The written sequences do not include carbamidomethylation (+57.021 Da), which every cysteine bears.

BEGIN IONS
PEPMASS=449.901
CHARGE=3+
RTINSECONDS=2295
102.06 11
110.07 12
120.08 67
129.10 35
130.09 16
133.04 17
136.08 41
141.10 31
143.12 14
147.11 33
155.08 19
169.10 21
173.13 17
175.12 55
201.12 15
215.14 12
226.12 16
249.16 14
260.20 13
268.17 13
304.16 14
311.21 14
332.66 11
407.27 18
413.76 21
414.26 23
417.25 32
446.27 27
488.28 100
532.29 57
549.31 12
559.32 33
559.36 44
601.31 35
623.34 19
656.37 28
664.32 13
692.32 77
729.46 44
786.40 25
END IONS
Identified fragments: 488.28 y4, 692.32 b5, 120.08 Imm-F, 532.29 b4, 175.12 y1, 559.32 y5, 417.25 y3, 141.10 internal PA-CO, 656.37 y6, 169.10 internal PA, 133.04 Imm-C(cam), 304.16 y2, 664.32 a5, 102.06 Imm-E
Call: FRLDCPAALER
Confidence: 99%
Alternatives: -
Mods: only the fixed ones | Elemental formula: C58H94N18O17S | Calculated mass: 1346.6765 Da | Order taken from the database: F1-D4

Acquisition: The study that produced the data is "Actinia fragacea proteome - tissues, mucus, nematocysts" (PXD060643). In terms of species, the sample is from Actinia fragacea. Recorded for this sample: extract: SDT buffer protein extract, trypsin digest. The peptides come from proteins digested with trypsin. Instrument: Q Exactive HF, HCD.